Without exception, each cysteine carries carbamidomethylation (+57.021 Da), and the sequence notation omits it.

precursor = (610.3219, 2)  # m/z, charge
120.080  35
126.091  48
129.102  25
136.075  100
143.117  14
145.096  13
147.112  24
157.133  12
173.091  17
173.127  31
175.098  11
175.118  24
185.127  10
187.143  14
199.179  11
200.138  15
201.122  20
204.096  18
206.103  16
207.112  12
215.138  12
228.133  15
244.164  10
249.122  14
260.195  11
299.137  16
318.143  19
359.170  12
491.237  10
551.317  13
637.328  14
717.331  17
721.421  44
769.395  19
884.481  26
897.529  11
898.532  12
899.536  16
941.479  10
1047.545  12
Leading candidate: ATYYGIGYALK (99%)
PTMs: none
Formula: C59H86N12O16
Calculated monoisotopic mass: 1218.6285 Da
Precursor mass error: +0.6 ppm
Matched intensity: 41%
Backbone bonds with an ion: 6 of 10
Annotation:
* 129.102 = y1-H2O
* 136.075 = imm(Y)
* 145.096 = a2
* 147.112 = y1
* 173.091 = b2
* 228.133 = int(GIG)
* 260.195 = y2
* 318.143 = b3-H2O
* 551.317 = y5
* 721.421 = y7
* 884.481 = y8
* 1047.545 = y9

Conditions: Experimental condition: organism: mouse gut microbiome with Escherichia coli spike-in; material: feces peptides spiked with E. coli peptides; treatment: 13C-labeled E. coli peptide spike-in; dose: 50 atom% 13C. The digestion used trypsin. Recorded with HCD fragmentation (instrument: Orbitrap Fusion).